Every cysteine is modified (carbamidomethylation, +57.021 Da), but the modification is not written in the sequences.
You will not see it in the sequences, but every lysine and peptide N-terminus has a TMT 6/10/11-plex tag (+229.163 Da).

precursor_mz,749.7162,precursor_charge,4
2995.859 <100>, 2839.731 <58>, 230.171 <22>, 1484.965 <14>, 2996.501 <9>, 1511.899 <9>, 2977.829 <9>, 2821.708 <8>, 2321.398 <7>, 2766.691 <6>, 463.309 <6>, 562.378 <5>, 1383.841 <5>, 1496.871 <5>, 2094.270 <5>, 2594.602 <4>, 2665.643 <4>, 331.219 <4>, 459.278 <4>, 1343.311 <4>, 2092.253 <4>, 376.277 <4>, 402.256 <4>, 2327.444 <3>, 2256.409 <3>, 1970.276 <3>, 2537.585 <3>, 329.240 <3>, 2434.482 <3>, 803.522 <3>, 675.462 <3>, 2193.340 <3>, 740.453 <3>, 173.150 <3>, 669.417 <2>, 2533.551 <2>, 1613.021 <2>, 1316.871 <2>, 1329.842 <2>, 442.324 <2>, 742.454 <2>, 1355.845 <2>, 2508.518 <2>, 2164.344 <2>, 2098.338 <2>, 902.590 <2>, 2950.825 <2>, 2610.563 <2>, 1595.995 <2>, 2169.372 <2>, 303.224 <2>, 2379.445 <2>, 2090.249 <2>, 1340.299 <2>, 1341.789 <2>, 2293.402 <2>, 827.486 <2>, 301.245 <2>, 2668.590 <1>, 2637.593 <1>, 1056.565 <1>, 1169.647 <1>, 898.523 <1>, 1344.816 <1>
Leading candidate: TAGPIASAQKQPAGKVQIVSK
ID confidence: confident
Alternative assignments: none in contention
Mods: only the fixed ones
Share of listed intensity explained: 65%
Bonds covered: 17 of 20
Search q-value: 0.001
From protein: Microtubule-associated protein 4 (MAP4, P27816)
Position in protein: 977-997
Neutral mass: 2994.836 Da
Order taken from the database: P4-I5, P12-A13, G14-K15
Ions assigned:
ion	m/z
y1	376.277
y2	463.309
y3	562.378
y4	675.462
y5	803.522
y6	902.590
y8	1316.871
y10	1484.965
y11	1613.021
y12	1970.276
y13	2098.338
y14	2169.372
y15	2256.409
y16	2327.444
y18	2537.585
y19	2594.602
y20	2665.643
b1	331.219
b2	402.256
b3	459.278
b5	669.417
b6	740.453
b7	827.486
b8	898.523
b10	1383.841
b11	1511.899
b15	2094.270
b16	2193.340
b17	2321.398
b18	2434.482
b19	2533.551
y11-17	1595.995
a1	303.224
a10	1355.845
a17	2293.402
parent	2995.859
cleaved tag	230.171

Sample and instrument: The material is from Homo sapiens. The sample: strain: iPSC line with NKX2-1 GFP and SFTPC tdTomato reporters; material: iPSC-derived alveolar epithelial type 2 cells; genotype: doxycycline-inducible KRAS G12D in AAVS1; extract: whole proteome; tmt mix: doxycycline vs vehicle. Digestion: trypsin. Recorded on Q Exactive HF-X. Multiply charged fragments may be listed at their singly charged m/z, since the data were charge-deconvoluted.